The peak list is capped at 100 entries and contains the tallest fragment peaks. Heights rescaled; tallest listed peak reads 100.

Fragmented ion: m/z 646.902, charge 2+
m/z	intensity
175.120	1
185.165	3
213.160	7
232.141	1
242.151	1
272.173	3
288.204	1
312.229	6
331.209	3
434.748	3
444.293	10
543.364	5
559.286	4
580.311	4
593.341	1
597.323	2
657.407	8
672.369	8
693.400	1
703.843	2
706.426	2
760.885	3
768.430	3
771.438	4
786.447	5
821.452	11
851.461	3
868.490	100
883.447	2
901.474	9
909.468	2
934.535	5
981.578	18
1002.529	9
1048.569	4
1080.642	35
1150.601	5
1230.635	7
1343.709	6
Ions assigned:
  175.120 y1
  185.165 a2
  213.160 b2
  272.173 y2
  312.229 b3
  434.748 y8 2+
  559.286 y5
  597.323 internal-PVLTGE
  672.369 y6
  771.438 y7
  851.461 y8-NH3
  868.490 y8
  981.578 y9
  1080.642 y10
Rank 1: IVVLPVLTGEPR (almost certain)
PTMs: none | Elemental formula: C60H105N15O16 | Explained intensity: 64% | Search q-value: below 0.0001 | Organism: Toxoplasma gondii | Measured neutral mass: 1291.789 Da
Likely also present: LQLTHLDITDENVLVGR, charge 3, m/z 646.02; its peaks: y2 232.141, b2 242.151, y3 331.209, y4 444.293, y5 543.364, b5 593.341, y6 657.407, b6 706.426, y7 786.447, b7 821.452, y8 901.474, b8 934.535, y9 1002.529, y11 1230.635

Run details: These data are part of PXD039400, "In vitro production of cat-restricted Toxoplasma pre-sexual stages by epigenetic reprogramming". The study's record names Homo sapiens and Toxoplasma gondii RH. The sample: strain: RH AP2XII-1 mAID / AP2XI-2 mAID; material: infected human foreskin fibroblast cells; genotype: AP2XII-1 and AP2XI-2 conditional double knockdown (auxin-inducible degron); treatment: indole-3-acetic acid (AP2 depletion); time: 48 h; medium: DMEM with 10% fetal bovine serum. Proteins were proteolysed with trypsin. The peptides were measured on Q Exactive HF.